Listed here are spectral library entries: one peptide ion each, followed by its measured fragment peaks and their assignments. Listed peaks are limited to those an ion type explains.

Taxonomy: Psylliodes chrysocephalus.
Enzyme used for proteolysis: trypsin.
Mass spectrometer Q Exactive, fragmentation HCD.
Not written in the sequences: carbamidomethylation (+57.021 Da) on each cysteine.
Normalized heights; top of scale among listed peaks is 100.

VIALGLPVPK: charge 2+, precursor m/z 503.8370
70.066 35 imm P
72.081 25 imm V
86.097 83 imm L/I
129.102 6 y1-H2O
147.113 8 y1
157.133 7 int(IA-CO)
169.134 6 int(PV-CO)
183.149 26 int(LP-CO)
185.128 8 int(IA)
185.165 100 a2
197.128 3 int(PV)
211.144 15 int(LP)
213.160 49 b2
226.155 5 y2-H2O
242.150 6 int(ALG)
244.165 33 y2
268.165 5 int(GLP)
284.197 21 b3
355.233 5 int(IALG)
440.286 21 y4
610.393 17 y6
723.477 12 y7
794.513 42 y8
Certainty: very high, 99%

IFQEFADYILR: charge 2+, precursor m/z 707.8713
101.071 29 imm Q
120.081 100 imm F
136.076 29 imm Y
175.119 23 y1
199.181 47 int(IL-CO)
227.175 49 int(IL)
230.114 8 int(QE-CO)
233.165 79 a2
240.098 6 int(QE-H2O)
258.108 21 int(QE)
261.159 40 b2
276.133 29 int(FQ)
288.202 12 y2
389.218 18 b3
401.288 7 y3
405.176 16 int(FQE)
518.264 8 b4
564.351 33 y4
568.790 41 y9-H2O++
679.381 27 y5
750.416 48 y6
897.483 58 y7
1026.523 65 y8
1137.560 18 y9-NH3
1154.581 46 y9
1301.657 9 y10
Certainty: very high, 99%

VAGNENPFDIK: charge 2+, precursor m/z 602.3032
84.081 13 imm K-NH3
86.097 55 imm L/I
102.055 9 imm E
120.081 17 imm F
129.102 27 y1-H2O
130.086 17 y1-NH3
143.118 100 a2
147.113 46 y1
171.113 85 b2
172.071 11 int(GN)
200.139 10 a3
228.134 34 b3
244.093 9 int(NE)
260.197 39 y2
301.114 6 int(GNE)
342.174 7 b4
360.155 21 int(PFD)
375.225 16 y3
415.156 6 int(GNEN)
454.193 6 b5-NH3
473.238 8 int(PFDI)
474.198 7 int(NPFD)
619.345 66 y5
733.388 48 y6
844.418 11 y7-H2O
862.430 21 y7
976.471 10 y8
1016.461 7 y9-NH3
1033.495 63 y9
1087.497 7 y10-NH3
1104.530 28 y10
Certainty: very high, 99%

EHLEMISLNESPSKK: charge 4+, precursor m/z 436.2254
129.102 19 y1-H2O
130.086 7 y1-NH3
147.113 10 y1
173.129 100 int(IS-CO)
201.123 25 int(IS)
215.140 3 int(LE-CO)
216.098 6 int(NE-CO)
216.133 3 int(SK)
225.123 11 int(LE-H2O)
226.083 3 int(NE-H2O)
228.134 6 int(LN)
243.133 3 int(LE)
244.093 12 int(NE)
249.098 18 b2-H2O
267.109 30 b2
313.187 17 int(PSK)
315.165 3 int(SLN)
362.182 14 b3-H2O
380.193 25 b3
386.696 3 y7-NH3++
395.208 21 y7++
451.749 17 y8++
459.292 30 y4
486.756 3 y9-NH3++
491.226 29 b4-H2O
495.267 43 y9++
509.236 62 b4
528.313 3 y5-H2O
546.329 28 y5
551.806 8 y10++
622.263 10 b5-H2O
640.274 48 b5
657.361 10 y6-H2O
675.369 21 y6
771.397 6 y7-H2O
772.385 11 y7-NH3
789.411 47 y7
902.495 3 y8
Certainty: very high, 99%